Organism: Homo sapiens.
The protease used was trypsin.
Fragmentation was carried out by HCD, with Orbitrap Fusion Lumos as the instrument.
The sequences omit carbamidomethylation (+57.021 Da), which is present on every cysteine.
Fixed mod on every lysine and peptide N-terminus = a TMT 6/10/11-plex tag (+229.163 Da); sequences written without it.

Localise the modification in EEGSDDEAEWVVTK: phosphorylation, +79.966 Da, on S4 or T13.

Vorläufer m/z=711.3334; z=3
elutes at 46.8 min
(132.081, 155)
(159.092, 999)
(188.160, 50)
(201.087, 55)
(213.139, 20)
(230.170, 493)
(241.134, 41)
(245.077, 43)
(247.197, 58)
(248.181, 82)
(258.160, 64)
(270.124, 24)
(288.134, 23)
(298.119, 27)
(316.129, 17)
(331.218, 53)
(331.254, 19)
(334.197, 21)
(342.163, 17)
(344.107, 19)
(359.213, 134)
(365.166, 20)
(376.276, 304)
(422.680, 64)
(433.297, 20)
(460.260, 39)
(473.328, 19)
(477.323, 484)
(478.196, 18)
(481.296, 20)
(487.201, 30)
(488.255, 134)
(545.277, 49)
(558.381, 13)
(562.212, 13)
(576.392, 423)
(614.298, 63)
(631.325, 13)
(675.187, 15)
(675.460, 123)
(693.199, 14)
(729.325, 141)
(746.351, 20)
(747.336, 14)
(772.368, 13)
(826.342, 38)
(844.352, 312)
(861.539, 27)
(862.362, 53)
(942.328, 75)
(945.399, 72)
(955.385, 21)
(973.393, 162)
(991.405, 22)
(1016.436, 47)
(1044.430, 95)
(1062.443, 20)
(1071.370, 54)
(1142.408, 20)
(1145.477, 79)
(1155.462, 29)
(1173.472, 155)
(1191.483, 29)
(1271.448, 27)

Site assignment: S4 (EEGS[Phospho]DDEAEWVVTK). The observation of y2 at 477.323, y3 at 576.392 and y4 at 675.460 is consistent with S4 and inconsistent with T13.

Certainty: high
Peak identities: immonium W = 159.092, internal EA = 201.087, tag ion = 230.170, internal DE = 245.077, internal EW-CO = 288.134, internal EW-H2O = 298.119, internal EW = 316.129, a1 = 331.218, b1 = 359.213, y1 = 376.276, a2 = 460.260, y2 = 477.323, b2 = 488.255, b3 = 545.277, y3-H2O = 558.381, y3 = 576.392, b4-H3PO4 = 614.298, y4 = 675.460, b5-H3PO4 = 729.325, b6-H3PO4 = 844.352, y5 = 861.539, b6 = 942.328, b7-H3PO4 = 973.393, b8-H3PO4 = 1044.430, b7 = 1071.370, b8 = 1142.408, b9-H3PO4 = 1173.472, b9 = 1271.448